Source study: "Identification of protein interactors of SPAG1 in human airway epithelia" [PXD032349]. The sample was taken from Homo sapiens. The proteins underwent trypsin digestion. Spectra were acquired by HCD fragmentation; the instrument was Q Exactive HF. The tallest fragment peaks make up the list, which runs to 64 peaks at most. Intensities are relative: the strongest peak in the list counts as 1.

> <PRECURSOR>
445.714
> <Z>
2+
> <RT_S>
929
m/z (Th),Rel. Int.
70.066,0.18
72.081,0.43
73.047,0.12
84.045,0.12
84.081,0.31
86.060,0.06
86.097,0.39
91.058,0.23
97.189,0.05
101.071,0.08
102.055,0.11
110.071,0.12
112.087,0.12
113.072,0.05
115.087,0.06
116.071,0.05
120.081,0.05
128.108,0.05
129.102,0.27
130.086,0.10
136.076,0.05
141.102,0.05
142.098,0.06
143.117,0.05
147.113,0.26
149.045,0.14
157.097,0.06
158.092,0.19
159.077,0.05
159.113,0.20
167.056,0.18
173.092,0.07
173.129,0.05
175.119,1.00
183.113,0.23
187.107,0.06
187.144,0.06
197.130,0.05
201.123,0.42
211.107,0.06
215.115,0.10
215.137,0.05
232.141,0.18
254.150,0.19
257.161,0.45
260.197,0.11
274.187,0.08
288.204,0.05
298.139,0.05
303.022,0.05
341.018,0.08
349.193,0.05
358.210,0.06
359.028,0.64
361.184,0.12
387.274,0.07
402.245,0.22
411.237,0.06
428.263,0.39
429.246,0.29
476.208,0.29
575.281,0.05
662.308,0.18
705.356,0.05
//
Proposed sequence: EVSVDEGR
Probability: 0.99
Other possibilities: none close
Molecular formula: C35H59N11O16 | Intensity explained: 34% | Bonds covered: 6 of 7 | Source protein: GTP-binding protein RAD (RRAD, P55042) | Taxon: Homo sapiens
Fragment ions: 72.081 is V immonium, 84.045 is E-H2O immonium, 102.055 is a1, 112.087 is R-NH3 immonium, 158.092 is y1-NH3, 175.119 is y1, 201.123 is a2, 211.107 is b2-H2O, 215.115 is y2-NH3, 232.141 is y2, 298.139 is b3-H2O, 361.184 is y3, 476.208 is y4, 575.281 is y5, 662.308 is y6